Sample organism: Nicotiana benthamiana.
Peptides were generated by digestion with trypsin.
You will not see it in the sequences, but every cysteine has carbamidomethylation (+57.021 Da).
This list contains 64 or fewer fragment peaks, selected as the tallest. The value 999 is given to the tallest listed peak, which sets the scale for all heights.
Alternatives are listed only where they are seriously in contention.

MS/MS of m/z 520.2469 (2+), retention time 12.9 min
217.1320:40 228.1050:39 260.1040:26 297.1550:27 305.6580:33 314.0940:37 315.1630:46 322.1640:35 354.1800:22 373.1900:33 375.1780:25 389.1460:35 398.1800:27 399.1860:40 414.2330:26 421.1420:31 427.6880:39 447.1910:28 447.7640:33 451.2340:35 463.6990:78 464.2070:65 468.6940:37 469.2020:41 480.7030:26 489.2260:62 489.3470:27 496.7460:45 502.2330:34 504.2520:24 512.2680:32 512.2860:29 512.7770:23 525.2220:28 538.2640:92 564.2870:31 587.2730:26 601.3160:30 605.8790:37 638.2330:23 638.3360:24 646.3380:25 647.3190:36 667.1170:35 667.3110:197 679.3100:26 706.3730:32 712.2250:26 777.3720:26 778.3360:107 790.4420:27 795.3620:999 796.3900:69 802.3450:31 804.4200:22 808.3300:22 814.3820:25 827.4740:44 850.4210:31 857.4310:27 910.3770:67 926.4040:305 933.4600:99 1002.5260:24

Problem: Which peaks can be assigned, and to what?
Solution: [(795.36, "y6"), (926.40, "y7"), (667.31, "y5"), (778.34, "y6-17"), (538.26, "y4"), (463.70, "y7^2+"), (389.15, "internal MQE"), (451.23, "y3"), (502.23, "b4"), (373.19, "b3"), (398.18, "y6^2+"), (260.10, "internal MQ")]

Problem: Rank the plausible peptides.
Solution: IMQESEFR (confidence 99%)

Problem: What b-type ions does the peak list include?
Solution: b3 and b4.

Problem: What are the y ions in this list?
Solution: y3, y4, y5, y6 and y7.

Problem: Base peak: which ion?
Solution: The peak at m/z 795.3620 is the ion y6, which here means the last 6 residues (QESEFR), charge 1+.

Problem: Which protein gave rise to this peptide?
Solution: Uncharacterized protein LOC104222840 isoform X1 (LOC104222840, A0A1U7W5I1, Nicotiana sylvestris), residues 1214 to 1221; number of other genes with the same peptide: 1.